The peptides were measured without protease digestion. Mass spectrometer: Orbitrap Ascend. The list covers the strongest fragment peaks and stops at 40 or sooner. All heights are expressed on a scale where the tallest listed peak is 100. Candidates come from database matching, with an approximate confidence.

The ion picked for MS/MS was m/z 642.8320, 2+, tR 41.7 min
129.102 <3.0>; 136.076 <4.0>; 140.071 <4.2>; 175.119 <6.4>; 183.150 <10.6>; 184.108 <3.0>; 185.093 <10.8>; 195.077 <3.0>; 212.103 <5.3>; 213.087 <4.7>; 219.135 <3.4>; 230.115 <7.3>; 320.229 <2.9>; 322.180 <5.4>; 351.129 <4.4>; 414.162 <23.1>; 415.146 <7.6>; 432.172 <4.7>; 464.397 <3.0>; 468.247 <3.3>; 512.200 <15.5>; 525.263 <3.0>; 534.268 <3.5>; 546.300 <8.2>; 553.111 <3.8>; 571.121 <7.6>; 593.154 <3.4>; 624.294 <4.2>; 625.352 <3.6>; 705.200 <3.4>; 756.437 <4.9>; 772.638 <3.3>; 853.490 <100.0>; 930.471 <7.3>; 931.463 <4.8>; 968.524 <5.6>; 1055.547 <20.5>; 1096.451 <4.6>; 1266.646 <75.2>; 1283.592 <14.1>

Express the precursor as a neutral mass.
Using (m/z − 1.00728) × 2, the mass is 1283.649 Da.

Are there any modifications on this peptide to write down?
None.

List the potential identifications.
QTSDPLPGSVQR - confident

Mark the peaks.
y1: 175.119
b2-18: 212.103
b2-17: 213.087
b2: 230.115
y6^2+: 322.180
b4-18: 414.162
b4-17: 415.146
b4: 432.172
b5-17: 512.200
y5: 546.300
b6-18: 624.294
y7: 756.437
y8: 853.490
y9: 968.524
y10: 1055.547

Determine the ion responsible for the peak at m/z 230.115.
m/z 230.115 = b2; the first 2 residues (QT), charge 1+.

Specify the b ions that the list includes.
b2 and b4.

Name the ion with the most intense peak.
For m/z 853.490, the assignment is y8: the last 8 residues (PLPGSVQR), charge 1+.

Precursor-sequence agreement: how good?
Calculated m/z 642.8308 implies an error of +1.9 ppm.